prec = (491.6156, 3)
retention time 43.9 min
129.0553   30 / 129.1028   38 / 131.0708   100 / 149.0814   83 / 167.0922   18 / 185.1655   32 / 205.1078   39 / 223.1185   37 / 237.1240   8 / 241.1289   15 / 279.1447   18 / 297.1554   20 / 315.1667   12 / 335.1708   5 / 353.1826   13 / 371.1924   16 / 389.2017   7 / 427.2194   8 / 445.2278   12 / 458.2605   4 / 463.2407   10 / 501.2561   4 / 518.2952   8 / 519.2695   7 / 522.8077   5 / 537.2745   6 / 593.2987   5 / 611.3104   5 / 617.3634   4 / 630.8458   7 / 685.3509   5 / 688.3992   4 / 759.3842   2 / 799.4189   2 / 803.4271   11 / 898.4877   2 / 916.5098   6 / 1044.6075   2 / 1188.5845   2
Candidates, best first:
1) VITDKLDAVGNVTK, probability 90%
PTMs: none
Mass error: +0.2 ppm
Protein: H(+)-exporting diphosphatase (PF3D7_1235200, Q8I570)
Observed mass: 1471.825 Da
Order taken from the database: V1-I2, T3-D4, G10-K14
Assignments: y5 = 518.30, y6 +V = 617.36, y7 +A = 688.40, y8 +D = 803.43, y9 +L = 916.51, y10 +K = 1044.61, y10++ = 522.81, y12++ +TD = 630.85, y1-H2O = 129.10, a2 = 185.17

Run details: The biological material was derived from Plasmodium falciparum 3D7. Experimental condition: strain: 3D7. Protease used: trypsin. Instrument used: Q Exactive HF-X. Fragmentation used: HCD.